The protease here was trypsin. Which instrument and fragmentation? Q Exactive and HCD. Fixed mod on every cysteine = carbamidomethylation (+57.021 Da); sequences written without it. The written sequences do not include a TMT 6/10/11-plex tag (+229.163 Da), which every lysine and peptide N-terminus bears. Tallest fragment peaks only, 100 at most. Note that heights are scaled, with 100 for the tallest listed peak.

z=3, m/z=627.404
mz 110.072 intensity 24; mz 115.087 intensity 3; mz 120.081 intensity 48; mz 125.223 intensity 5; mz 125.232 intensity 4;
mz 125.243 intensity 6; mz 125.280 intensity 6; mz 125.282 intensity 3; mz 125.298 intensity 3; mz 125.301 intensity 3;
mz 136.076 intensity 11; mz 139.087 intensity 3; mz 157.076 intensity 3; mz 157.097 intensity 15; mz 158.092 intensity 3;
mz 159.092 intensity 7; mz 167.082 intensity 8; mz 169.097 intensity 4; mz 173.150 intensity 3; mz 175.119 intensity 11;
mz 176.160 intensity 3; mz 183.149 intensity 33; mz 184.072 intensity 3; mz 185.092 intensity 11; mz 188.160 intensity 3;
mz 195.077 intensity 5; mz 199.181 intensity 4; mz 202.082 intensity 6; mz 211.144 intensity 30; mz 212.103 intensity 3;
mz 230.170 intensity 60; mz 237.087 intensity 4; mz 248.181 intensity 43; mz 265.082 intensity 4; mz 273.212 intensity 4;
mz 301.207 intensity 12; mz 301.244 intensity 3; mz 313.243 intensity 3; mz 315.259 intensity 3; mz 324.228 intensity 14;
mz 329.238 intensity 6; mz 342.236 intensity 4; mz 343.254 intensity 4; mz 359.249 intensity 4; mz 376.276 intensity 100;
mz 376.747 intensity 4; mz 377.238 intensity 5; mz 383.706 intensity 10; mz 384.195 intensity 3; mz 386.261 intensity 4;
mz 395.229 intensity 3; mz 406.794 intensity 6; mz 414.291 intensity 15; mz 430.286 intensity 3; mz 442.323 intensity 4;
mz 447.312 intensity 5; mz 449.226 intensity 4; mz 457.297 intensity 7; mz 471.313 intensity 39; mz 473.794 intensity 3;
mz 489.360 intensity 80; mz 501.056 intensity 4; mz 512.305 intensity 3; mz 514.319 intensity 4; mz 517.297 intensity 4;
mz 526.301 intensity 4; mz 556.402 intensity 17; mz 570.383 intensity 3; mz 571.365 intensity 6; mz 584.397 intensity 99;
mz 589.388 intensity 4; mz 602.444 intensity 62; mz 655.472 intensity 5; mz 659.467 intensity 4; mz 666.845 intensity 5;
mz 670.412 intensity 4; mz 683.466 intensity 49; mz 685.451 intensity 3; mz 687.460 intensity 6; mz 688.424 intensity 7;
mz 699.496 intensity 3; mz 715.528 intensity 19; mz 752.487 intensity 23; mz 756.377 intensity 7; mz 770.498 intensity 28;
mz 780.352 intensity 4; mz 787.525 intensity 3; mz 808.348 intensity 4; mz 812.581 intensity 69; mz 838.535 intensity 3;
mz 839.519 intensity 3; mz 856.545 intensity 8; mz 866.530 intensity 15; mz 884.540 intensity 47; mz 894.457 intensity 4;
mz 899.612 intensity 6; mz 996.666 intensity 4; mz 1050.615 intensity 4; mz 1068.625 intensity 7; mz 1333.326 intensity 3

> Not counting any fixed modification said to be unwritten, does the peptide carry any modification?
Nope.

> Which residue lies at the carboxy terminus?
Lysine (K)

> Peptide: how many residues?
Length: 14 residues.

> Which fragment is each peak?
157.097 → PS-28 internal
167.082 → PS-18 internal
183.149 → PL-28 internal
184.072 → SN-18 internal
185.092 → PS internal
202.082 → SN internal
211.144 → PL internal
212.103 → NP internal
230.170 → intact tag
273.212 → a1
301.207 → b1
324.228 → PLL internal
359.249 → y1-17
376.276 → y1
395.229 → PSPL internal
406.794 → y5^2
414.291 → b2
471.313 → b3
489.360 → y2
556.402 → a4
584.397 → b4
602.444 → y3
655.472 → a5
683.466 → b5
715.528 → y4
752.487 → b6-18
770.498 → b6
812.581 → y5
856.545 → a7
866.530 → b7-18
884.540 → b7
899.612 → y6
996.666 → y7
1050.615 → b9-18
1068.625 → b9

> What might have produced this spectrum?
ALGLVSNPSPLLIK, almost certain, 99%

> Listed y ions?
y1, y2, y3, y4, y5, y6 and y7.